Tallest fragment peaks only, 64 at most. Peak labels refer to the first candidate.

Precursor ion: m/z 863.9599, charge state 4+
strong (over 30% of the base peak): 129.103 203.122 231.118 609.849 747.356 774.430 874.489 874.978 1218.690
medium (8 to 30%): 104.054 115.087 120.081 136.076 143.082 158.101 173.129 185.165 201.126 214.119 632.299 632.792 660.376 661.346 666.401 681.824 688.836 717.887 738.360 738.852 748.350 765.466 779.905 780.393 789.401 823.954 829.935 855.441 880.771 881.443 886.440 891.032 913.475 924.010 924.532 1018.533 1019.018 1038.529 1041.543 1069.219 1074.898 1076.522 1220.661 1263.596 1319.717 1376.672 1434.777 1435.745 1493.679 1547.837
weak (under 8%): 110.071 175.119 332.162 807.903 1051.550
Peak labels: 666.401 is y5; 765.466 is y6 +V; 1218.690 is y10; 609.849 is y10(2+); 1319.717 is y11 +T; 660.376 is y11(2+); 1434.777 is y12 +D; 717.887 is y12(2+); 1547.837 is y13 +L; 774.430 is y13(2+); 823.954 is y14(2+) +V; 874.489 is y15(2+) +T; 924.010 is y16(2+) +V; 1074.898 is y28(3+); 231.118 is b2 +MV; 332.162 is b3 +T; 1493.679 is b13; 747.356 is b13(2+); 129.103 is y1-H2O; 738.360 is b13-H2O(2+); 738.852 is b13-NH3(2+); 203.122 is a2; 173.129 is int(VT-CO); 201.126 is int(VT); 104.054 is immonium M; 136.076 is immonium Y
ID: MVTGGYIREEELDLVTVLDTPEQVVSYIRK 0.90
PTMs: none
Molecular formula: C153H250N38O50S
Theoretical neutral mass: 3451.7909 Da
Precursor error: +5.7 ppm
Share of listed intensity explained: 55%
Bond coverage: 12 of 29
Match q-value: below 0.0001

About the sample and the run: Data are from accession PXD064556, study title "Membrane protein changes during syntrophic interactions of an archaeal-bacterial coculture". The study covers Nitratidesulfovibrio vulgaris str. Hildenborough and Methanococcus maripaludis S2. Recorded for this sample: material: whole cells; medium: CCMA medium, anaerobic, 37 °C; time: stationary phase. The peptides come from proteins digested with trypsin. How were the spectra acquired? On Orbitrap Exploris 480, using HCD.